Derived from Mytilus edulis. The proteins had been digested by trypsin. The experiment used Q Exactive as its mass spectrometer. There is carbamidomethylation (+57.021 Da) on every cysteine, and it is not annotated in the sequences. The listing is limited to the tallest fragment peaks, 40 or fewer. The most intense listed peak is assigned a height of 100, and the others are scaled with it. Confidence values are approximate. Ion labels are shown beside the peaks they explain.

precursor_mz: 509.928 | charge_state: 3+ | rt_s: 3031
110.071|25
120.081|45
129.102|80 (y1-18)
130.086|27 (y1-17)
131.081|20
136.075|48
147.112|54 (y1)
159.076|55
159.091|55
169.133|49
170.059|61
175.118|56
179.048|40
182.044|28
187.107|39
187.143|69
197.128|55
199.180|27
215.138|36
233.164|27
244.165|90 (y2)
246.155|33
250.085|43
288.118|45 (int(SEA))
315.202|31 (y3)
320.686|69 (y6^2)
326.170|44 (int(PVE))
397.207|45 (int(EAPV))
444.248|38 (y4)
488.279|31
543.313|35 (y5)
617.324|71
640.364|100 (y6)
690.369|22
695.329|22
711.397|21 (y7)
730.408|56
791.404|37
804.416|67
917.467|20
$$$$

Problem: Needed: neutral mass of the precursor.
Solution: 1526.762 Da = 3 × (m/z − 1.00728).

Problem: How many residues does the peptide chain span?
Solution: Length: 14 residues.

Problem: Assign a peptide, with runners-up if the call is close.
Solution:
  DM[Oxidation]KPLSEAPVEAPK	secure, 99%